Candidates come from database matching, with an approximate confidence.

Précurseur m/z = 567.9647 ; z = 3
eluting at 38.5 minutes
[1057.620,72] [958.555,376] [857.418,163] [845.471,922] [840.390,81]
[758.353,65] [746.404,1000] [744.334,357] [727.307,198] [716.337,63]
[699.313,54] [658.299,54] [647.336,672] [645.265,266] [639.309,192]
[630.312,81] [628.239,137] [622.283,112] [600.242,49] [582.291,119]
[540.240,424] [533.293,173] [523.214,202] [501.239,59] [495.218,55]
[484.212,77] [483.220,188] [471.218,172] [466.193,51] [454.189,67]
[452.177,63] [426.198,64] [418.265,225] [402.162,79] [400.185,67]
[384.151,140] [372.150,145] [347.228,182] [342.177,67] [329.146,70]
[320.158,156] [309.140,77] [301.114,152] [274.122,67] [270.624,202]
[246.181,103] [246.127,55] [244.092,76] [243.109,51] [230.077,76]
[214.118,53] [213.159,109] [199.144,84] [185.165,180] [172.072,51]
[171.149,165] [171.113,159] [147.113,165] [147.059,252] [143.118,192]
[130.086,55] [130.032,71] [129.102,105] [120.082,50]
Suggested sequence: VAGNEC[Propionamide]VIVVNDATVK - strong, 90%
PTMs: propionamide on C6
Mass error: -2.6 ppm
Matched intensity: 73%
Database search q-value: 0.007
Ions assigned:
129.10: y1-H2O+
130.09: y1-NH3+
143.12: a2+
147.11: y1+
171.11: b2+
171.15: int(VV-CO)
172.07: int(GN)
185.17: int(VI-CO)
199.14: int(VV)
213.16: int(VI)
214.12: int(VN)
230.08: int(ND)
243.11: int(AGN)
244.09: int(NE)
246.13: int(C[Propionamide]V-CO)
246.18: y2+
274.12: int(C[Propionamide]V)
301.11: int(GNE)
329.15: int(VND)
342.18: b4+
347.23: y3+
372.15: int(AGNE)
400.19: int(VNDA)
402.16: int(NDAT)
418.27: y4+
454.19: b5-NH3+
471.22: b5+
533.29: y5+
628.24: b6-NH3+
630.31: y6-NH3+
645.27: b6+
647.34: y6+
716.34: a7+
727.31: b7-NH3+
744.33: b7+
746.40: y7+
840.39: b8-NH3+
845.47: y8+
857.42: b8+
958.56: y9+
1057.62: y10+

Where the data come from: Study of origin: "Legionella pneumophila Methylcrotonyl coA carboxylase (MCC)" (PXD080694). The study covers Legionella pneumophila subsp. pneumophila and Legionella pneumophila subsp. pneumophila str. Philadelphia 1. Sample details: strain: Philadelphia 1 (ATCC 33152); extract: StrepXT affinity purification, SDS-PAGE gel band. The digest was prepared with trypsin. MS instrument: Orbitrap Exploris 240.